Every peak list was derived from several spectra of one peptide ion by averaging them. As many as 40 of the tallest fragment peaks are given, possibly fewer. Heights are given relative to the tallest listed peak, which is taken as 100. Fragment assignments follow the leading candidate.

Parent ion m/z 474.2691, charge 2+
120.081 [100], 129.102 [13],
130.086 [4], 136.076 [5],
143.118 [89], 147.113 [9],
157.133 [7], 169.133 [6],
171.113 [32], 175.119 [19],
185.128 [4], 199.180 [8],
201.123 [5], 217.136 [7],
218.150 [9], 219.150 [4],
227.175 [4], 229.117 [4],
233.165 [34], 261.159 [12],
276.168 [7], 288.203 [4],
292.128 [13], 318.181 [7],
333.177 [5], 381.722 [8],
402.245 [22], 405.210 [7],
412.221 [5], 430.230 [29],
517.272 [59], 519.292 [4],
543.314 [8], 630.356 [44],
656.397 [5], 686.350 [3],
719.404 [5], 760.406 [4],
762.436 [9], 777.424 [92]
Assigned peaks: y1 at 175.119, y2 at 288.203, y3 at 402.245, y4 at 517.272, y5 at 630.356, y6 at 777.424, b2 at 171.113, b3 at 318.181, a2 at 143.118, ID-CO internal at 201.123, ID internal at 229.117, FI-CO internal at 233.165, FI internal at 261.159, imm. F at 120.081
Likeliest peptide: AVFIDNLR, moderate, 80%; or AVFIDNIR, very weak, 15%

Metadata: Material from Escherichia coli was analysed. Fragment ions were generated by HCD.